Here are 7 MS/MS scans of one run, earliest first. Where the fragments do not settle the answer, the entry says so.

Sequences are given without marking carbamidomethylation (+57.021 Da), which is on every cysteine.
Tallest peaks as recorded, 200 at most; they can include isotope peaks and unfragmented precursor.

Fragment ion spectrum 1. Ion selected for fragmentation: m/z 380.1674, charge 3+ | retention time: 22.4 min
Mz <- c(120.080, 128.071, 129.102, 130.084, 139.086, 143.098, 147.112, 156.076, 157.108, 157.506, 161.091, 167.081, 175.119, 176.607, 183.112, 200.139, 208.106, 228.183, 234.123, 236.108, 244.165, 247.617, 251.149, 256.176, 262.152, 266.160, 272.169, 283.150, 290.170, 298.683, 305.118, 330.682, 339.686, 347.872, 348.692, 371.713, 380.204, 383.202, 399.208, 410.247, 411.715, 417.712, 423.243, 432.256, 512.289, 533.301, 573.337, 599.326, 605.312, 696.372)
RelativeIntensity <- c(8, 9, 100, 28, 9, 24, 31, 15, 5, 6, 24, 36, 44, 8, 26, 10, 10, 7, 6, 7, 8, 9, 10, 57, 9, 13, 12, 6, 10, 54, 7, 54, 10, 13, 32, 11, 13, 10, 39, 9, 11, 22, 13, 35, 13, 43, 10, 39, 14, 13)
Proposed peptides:
* STSS(+79.97)PSLHSR - favoured, 75%
* S(+79.97)TSSPSLHSR - outside chance, 10%
* ST(+79.97)SSPSLHSR - outside chance, 10%
* STS(+79.97)SPSLHSR - outside chance, 5%
Too few site-determining ions to place the modification firmly.
Taxon: Homo sapiens
Matched peaks, assuming the first: 157.108 y1-H2O; 161.091 a2; 175.119 y1; 262.152 y2; 339.686 y6-H2O++; 348.692 y6++; 383.202 y7-H3PO4++; 399.208 y3; 512.289 y4; 599.326 y5; 696.372 y6

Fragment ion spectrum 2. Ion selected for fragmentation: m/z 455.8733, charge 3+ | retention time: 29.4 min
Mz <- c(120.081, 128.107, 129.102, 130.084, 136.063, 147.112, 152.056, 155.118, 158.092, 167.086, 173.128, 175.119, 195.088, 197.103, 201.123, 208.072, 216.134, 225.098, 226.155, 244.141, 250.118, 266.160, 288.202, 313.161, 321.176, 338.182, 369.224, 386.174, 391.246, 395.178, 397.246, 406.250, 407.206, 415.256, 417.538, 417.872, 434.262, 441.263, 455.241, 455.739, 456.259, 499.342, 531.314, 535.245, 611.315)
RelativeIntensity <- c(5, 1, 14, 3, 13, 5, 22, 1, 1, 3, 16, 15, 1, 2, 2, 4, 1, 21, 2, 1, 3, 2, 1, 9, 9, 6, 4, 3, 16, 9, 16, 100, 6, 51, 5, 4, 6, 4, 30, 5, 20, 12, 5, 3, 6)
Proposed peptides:
* SHISDQS(+79.97)PLSSK - probable, 90%
* SHIS(+79.97)DQSPLSSK - outside chance, 5%
Too few site-determining ions to place the modification firmly.
Mods: phosphorylation on S7 | Elemental formula: C53H89N16O24P | Precursor error: +0.5 ppm | Intensity explained: 17% | Taxon: Homo sapiens
Matched peaks, assuming the first: 129.102 y1-H2O; 130.084 y1-NH3; 147.112 y1; 197.103 a2; 216.134 y2-H2O; 225.098 b2; 266.160 y5++; 321.176 y3; 338.182 b3; 407.206 b4-H2O; 434.262 y4; 531.314 y5

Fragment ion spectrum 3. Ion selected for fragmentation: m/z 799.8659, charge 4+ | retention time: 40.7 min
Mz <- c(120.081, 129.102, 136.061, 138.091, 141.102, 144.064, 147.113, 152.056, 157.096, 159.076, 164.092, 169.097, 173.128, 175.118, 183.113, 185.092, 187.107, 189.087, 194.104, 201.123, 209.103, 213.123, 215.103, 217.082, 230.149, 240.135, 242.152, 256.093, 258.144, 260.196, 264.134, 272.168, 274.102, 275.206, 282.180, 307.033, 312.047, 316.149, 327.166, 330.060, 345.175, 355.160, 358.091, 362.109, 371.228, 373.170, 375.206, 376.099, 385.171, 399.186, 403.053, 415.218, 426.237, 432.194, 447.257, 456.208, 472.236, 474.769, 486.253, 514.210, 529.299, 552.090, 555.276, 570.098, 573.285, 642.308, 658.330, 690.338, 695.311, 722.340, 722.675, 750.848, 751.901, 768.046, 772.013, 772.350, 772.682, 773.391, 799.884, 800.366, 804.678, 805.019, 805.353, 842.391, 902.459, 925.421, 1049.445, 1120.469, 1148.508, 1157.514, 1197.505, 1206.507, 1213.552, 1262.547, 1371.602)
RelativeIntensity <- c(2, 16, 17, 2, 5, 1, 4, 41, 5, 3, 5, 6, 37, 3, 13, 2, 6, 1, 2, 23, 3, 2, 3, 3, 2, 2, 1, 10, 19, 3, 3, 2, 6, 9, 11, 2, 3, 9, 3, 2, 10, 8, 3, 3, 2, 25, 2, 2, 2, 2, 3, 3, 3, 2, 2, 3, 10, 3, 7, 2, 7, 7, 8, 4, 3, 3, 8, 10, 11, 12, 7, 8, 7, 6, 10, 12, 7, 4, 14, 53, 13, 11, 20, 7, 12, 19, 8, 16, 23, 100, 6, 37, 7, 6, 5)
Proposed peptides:
* VTVDTGVIPASEEKAET(+79.97)PTAAEDDNEGDKK - favoured, 65%
* VTVDTGVIPAS(+79.97)EEKAETPTAAEDDNEGDKK - outside chance, 25%
Too few site-determining ions to place the modification firmly.
Taxon: Homo sapiens
Matched peaks, assuming the first: 129.102 y1-H2O; 141.102 int PA-CO; 147.113 y1; 157.096 int GV; 159.076 int TG; 169.097 int PA; 173.128 a2; 183.113 b2-H2O; 187.107 y3-NH3++; 189.087 int DT-CO; 201.123 b2; 215.103 int VD; 217.082 int DT; 230.149 int EK-CO; 240.135 int EK-H2O; 256.093 int DTG-H2O; 258.144 int EK; 274.102 int DTG; 275.206 y2; 282.180 b3-H2O; 316.149 int TVD; 371.228 int TGVI; 373.170 int VDTG; 385.171 int PASE; 415.218 b4; 447.257 y4; 555.276 b6-H2O; 573.285 b6; 642.308 int PASEEK; 690.338 y6; 695.311 y13++; 804.678 y22+++; 805.019 y22+++ isotope; 805.353 y7; 1049.445 y9; 1120.469 y10; 1157.514 y22-H3PO4++; 1197.505 y22-H2O++; 1206.507 y22++; 1371.602 y13-H2O

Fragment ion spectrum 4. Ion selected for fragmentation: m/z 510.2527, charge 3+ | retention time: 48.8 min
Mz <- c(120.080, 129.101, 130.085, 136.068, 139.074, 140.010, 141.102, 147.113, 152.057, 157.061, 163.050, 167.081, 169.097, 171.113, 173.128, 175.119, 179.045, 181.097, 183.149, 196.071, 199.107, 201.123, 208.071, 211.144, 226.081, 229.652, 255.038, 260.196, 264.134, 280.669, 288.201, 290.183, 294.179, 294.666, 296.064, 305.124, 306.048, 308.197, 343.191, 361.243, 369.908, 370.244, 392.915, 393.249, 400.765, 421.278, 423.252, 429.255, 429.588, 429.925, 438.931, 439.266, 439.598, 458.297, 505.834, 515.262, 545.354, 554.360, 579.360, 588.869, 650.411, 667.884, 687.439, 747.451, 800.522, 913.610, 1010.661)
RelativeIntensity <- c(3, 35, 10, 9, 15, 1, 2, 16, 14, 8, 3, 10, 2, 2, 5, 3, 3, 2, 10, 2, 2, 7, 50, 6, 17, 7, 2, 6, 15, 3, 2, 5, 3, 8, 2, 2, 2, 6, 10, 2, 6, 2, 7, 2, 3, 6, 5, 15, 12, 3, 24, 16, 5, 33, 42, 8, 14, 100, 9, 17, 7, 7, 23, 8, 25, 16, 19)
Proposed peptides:
* S(+79.97)SS(+79.97)PPILTKPTLK - uncertain, 60%
* SS(+79.97)S(+79.97)PPILTKPTLK - uncertain, 40%
Too few site-determining ions to place the modification firmly.
Taxon: Homo sapiens
Matched peaks, assuming the first: 129.101 y1-H2O; 130.085 y1-NH3; 140.010 a1; 147.113 y1; 157.061 b2-H3PO4; 171.113 int PT-CO; 181.097 int PT-H2O; 183.149 int PI-CO; 199.107 int PT; 211.144 int PI; 229.652 y4++; 255.038 b2; 260.196 y2; 308.197 int PPI; 361.243 y3; 369.908 y10+++; 370.244 y10+++ isotope; 400.765 y7++; 421.278 int PPIL; 458.297 y4; 505.834 y9++; 545.354 y10-H2O++; 554.360 y10++; 588.869 y11-H3PO4++; 687.439 y6; 800.522 y7; 913.610 y8; 1010.661 y9

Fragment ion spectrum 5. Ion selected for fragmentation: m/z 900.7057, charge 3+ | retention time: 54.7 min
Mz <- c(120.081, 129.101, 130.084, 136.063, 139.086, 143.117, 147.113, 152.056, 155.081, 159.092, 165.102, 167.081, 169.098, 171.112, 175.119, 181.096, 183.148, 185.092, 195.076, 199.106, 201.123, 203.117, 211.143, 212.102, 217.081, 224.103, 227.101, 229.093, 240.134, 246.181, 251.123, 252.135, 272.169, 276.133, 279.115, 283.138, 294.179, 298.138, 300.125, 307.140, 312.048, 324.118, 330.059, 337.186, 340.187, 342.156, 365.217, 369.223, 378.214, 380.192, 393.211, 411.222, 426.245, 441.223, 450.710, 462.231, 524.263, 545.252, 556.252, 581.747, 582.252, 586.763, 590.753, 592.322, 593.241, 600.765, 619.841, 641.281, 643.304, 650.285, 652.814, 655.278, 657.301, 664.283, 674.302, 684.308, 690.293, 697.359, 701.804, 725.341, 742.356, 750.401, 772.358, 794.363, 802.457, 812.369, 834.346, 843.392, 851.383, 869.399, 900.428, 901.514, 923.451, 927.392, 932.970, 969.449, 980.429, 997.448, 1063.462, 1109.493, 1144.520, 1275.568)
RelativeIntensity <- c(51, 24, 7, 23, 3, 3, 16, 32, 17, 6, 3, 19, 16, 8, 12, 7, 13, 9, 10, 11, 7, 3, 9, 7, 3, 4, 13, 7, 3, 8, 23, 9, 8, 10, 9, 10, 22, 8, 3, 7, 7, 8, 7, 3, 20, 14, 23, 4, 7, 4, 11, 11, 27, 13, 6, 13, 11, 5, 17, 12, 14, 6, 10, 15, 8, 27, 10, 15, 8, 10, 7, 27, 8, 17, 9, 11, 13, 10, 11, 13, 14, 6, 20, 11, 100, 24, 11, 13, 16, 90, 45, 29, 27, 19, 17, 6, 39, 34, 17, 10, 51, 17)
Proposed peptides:
* FGHVDQENS(+79.97)PSFMFQGSSNTEFK - probable, 95%
Mods: phosphorylation on S9 | Elemental formula: C115H163N30O42PS | Precursor error: -1.7 ppm | Intensity explained: 34% | Taxon: Homo sapiens
Matched peaks: 120.081 immonium F; 129.101 y1-H2O; 130.084 y1-NH3; 147.113 y1; 294.179 y2; 342.156 b3; 441.223 b4; 524.263 y4; 556.252 b5; 590.753 b11-H3PO4++; 664.283 b12-H3PO4++; 684.308 b6; 725.341 y6; 794.363 y7-H2O; 812.369 y7; 851.383 y8-H2O; 869.399 y8; 927.392 b8; 980.429 y9-NH3; 997.448 y9; 1144.520 y10; 1275.568 y11

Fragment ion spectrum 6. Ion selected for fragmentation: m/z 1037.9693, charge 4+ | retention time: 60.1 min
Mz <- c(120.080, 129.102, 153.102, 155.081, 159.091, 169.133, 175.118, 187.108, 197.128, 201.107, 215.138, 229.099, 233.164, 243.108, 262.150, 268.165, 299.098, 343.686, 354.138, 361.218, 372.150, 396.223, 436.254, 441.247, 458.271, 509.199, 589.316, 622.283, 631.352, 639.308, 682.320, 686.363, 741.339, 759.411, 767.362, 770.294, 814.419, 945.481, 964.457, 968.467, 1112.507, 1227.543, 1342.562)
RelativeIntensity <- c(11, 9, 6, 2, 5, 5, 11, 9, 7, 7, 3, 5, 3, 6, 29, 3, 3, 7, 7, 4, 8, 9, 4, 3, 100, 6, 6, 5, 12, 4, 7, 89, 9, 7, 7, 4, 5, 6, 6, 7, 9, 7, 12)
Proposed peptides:
* QNEPGLQTEDVQKPPLQMDNSVFLDDDS(+79.97)NQPMPVSR - probable, 90%
Mods: phosphorylation on S28 | Elemental formula: C171H271N48O66PS2 | Precursor error: -0.6 ppm | Intensity explained: 82% | Taxon: Homo sapiens
Matched peaks: 120.080 immonium F; 155.081 int PG; 169.133 int PV-CO; 175.118 y1; 187.108 int SV; 197.128 int PV; 201.107 int PM-CO; 229.099 int PM; 243.108 b2; 262.150 y2; 268.165 int PGL; 343.686 y6++; 354.138 b3-H2O; 361.218 y3; 372.150 b3; 396.223 int PGLQ; 436.254 int PPLQ; 441.247 y4-NH3; 458.271 y4; 509.199 b5-NH3; 589.316 y5; 622.283 b6-NH3; 639.308 b6; 682.320 int PPLQMD; 686.363 y6; 767.362 b7; 814.419 y7; 1112.507 y10-H3PO4; 1342.562 y12-H3PO4

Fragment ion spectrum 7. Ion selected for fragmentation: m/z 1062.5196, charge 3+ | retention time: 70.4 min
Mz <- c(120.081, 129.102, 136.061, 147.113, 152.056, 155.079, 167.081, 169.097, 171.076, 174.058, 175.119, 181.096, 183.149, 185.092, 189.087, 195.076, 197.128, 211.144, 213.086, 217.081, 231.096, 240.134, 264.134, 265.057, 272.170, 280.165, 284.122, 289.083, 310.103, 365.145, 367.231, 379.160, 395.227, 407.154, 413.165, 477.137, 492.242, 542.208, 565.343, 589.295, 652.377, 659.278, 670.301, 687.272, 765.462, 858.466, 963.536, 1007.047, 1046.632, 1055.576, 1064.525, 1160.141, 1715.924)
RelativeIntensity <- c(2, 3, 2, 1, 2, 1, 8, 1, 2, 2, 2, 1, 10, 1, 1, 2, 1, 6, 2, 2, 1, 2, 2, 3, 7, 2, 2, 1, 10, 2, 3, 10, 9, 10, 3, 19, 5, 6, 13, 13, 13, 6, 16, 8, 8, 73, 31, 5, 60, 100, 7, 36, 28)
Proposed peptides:
* (+42.01)-MDTPS(+79.97)PDPLPSPLPGEEEKPLALSPPVPR - uncertain, 55%
* (+42.01)-MDT(+79.97)PSPDPLPSPLPGEEEKPLALSPPVPR - outside chance, 35%
Too few site-determining ions to place the modification firmly.
Taxon: Homo sapiens
Matched peaks, assuming the first: 155.079 int PG; 167.081 int PS-H2O; 174.058 b1; 175.119 y1; 183.149 int PL-CO; 185.092 int PS; 189.087 int DT-CO; 197.128 int PV; 211.144 int PL; 213.086 int PD; 217.081 int DT; 265.057 int PS(+79.97); 272.170 y2; 284.122 int PGE; 289.083 b2; 395.227 int PLPS; 413.165 int PGEE; 477.137 int PS(+79.97)PD; 542.208 int PGEEE; 565.343 y5; 652.377 y6; 670.301 int PGEEEK; 687.272 int PS(+79.97)PDPL; 765.462 y7; 858.466 y16++; 963.536 y18++; 1007.047 y19++; 1046.632 y10; 1055.576 y20++; 1715.924 y16

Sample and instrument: In terms of species, the sample is from Homo sapiens. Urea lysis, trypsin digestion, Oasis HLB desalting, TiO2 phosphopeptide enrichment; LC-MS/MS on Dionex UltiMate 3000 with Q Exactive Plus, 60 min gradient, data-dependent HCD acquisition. Sample details: material: cancer cell line. Proteins were proteolysed with trypsin. Recorded on Q Exactive Plus.